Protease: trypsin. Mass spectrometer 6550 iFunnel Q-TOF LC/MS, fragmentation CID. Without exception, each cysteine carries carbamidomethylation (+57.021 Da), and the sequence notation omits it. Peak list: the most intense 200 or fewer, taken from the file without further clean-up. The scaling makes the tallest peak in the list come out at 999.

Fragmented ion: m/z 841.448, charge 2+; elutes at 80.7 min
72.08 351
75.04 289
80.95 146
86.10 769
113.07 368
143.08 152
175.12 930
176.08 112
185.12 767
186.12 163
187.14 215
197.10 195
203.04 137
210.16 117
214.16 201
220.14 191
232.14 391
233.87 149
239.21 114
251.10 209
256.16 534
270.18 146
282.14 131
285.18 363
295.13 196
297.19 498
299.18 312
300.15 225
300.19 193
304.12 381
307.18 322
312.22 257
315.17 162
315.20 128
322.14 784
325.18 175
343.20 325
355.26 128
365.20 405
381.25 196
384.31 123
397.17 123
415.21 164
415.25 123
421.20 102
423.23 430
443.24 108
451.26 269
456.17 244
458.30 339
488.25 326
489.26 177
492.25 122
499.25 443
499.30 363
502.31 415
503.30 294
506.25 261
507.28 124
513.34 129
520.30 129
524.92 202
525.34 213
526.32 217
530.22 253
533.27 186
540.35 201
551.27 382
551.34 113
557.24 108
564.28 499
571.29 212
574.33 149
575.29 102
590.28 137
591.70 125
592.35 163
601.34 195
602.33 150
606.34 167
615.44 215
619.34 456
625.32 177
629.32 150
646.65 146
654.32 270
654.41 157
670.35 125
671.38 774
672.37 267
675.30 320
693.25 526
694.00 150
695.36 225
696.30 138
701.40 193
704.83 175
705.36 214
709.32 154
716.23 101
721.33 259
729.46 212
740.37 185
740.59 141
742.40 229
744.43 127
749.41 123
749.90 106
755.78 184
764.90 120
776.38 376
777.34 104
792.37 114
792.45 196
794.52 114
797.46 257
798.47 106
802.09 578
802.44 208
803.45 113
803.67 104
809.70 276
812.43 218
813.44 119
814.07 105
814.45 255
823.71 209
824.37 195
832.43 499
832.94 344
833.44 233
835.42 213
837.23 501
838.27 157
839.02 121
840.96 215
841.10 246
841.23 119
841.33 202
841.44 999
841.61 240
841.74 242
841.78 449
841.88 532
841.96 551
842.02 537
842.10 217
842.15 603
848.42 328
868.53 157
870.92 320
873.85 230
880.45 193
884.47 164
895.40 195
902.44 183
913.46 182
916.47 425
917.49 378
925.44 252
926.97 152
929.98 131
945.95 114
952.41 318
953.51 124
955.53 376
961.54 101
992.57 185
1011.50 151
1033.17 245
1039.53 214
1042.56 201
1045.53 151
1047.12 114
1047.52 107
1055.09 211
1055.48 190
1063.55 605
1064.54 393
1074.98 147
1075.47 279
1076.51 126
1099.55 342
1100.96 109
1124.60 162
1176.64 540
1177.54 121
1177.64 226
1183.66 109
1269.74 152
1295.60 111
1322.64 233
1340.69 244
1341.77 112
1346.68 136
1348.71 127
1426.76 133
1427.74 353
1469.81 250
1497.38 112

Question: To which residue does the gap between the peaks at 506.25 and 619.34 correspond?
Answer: Subtraction gives 113.09, which matches the residue mass of leucine or isoleucine (L/I) (113.08).

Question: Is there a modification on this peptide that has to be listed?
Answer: Negative.

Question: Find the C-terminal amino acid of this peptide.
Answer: R (arginine).

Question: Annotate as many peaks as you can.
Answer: 175.12 = y1, 458.30 = y4, 701.40 = y6, 802.44 = y7, 916.47 = y8, 1063.55 = y9, 1176.64 = y10, 670.35 = y11++, 185.12 = b2, 256.16 = b3, 343.20 = b4, 506.25 = b5, 619.34 = b6, 880.45 = b8, 1295.60 = b12, 1045.53 = y9-H2O, 705.36 = y12-NH3++, 740.37 = y13-H2O++, 325.18 = b4-H2O, 488.25 = b5-H2O, 601.34 = b6-H2O, 315.20 = a4, 832.43 = precursor-H2O++, 841.44 = precursor++, 322.14 = int(ASY), 72.08 = Imm-V, 86.10 = Imm-L/I, 803.45 = y7 isotope, 832.94 = precursor-H2O++ isotope, 833.44 = precursor-H2O++ 2nd isotope, 1064.54 = y9 isotope, 1177.64 = y10 isotope

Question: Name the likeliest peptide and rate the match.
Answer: ALASYLFNTENALVR
Match confidence: near certain, 99%
Competing matches: -
Likely co-fragmented peptide: VLVDIVSAAAAATPGLGR (2+), giving 232.14 = y2, 499.30 = y5, 671.38 = y7, 955.53 = y11, 1042.56 = y12